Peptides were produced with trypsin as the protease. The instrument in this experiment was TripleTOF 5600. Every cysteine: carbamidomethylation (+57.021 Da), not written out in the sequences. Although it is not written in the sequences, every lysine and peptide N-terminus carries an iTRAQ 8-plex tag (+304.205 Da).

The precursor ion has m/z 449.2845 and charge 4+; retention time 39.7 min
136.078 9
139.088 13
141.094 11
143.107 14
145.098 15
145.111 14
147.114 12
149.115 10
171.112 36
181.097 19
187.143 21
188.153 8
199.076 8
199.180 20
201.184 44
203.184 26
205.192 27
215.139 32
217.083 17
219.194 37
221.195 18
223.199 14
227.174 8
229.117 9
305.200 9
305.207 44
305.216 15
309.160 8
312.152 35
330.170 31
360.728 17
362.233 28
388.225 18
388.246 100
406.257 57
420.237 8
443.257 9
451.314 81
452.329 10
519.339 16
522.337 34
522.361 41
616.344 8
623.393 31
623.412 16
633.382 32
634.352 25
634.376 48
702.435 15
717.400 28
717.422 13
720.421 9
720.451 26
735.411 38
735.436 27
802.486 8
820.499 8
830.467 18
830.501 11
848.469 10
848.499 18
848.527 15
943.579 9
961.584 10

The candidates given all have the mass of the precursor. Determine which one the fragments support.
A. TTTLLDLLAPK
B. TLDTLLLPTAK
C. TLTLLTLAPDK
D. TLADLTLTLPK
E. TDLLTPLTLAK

B, TLDTLLLPTAK. Per candidate, the matched b and y ions number 2 for A, 11 for B, 3 for C, 3 for D and 5 for E.

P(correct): 0.99
Peaks accounted for: {"y1": 451.31, "b1": 406.26, "b3": 634.38, "y2": 522.36, "b4": 735.41, "b4-H2O": 717.40, "y4": 720.45, "b5": 848.50, "y4++": 360.73, "y3": 623.41, "b2": 519.34, "y4-H2O": 702.44, "b5-H2O": 830.50, "b6": 961.58, "b6-H2O": 943.58, "a5": 820.50}